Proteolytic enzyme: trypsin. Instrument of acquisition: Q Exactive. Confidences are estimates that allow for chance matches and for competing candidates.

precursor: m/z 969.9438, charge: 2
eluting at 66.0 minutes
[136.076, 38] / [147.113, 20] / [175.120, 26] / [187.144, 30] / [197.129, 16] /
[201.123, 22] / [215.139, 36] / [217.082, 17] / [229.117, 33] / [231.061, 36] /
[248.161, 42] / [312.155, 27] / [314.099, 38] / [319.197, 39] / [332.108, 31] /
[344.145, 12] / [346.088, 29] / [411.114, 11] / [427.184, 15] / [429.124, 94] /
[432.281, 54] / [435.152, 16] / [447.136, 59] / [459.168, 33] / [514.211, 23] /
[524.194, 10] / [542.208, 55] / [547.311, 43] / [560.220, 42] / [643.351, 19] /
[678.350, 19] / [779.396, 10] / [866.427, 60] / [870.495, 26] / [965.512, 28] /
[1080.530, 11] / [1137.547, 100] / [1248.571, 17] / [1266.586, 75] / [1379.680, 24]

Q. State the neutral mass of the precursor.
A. Computed: 1937.873 Da. Method: (m/z − 1.00728) × 2.

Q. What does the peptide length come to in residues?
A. It has 18 residues.

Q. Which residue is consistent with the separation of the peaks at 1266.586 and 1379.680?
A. For a gap of 113.094, the match is leucine or isoleucine (L/I), with residue mass 113.084.

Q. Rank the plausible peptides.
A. IDDDTLEGDVSTMDLATK (confidence 99%)

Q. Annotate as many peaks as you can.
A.
mz,ion
147.113,y1
187.144,internal TL-CO
197.129,internal TL-H2O
201.123,a2
215.139,internal TL
217.082,internal DT
229.117,b2
231.061,internal DD
248.161,y2
314.099,internal DDT-H2O
319.197,y3
332.108,internal DDT
344.145,b3
346.088,internal DDD
432.281,y4
435.152,internal STMD
447.136,internal DDDT
459.168,b4
542.208,b5-H2O
547.311,y5
560.220,b5
678.350,y6
779.396,y7
866.427,y8
965.512,y9
1080.530,y10
1137.547,y11
1248.571,y12-H2O
1266.586,y12
1379.680,y13

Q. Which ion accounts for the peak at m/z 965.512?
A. m/z 965.512 is assigned as y9, that is, the last 9 residues (VSTMDLATK), charge 1+.

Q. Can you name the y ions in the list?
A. y1, y2, y3, y4, y5, y6, y7, y8, y9, y10, y11, y12 and y13.

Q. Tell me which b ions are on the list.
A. b2, b3, b4 and b5.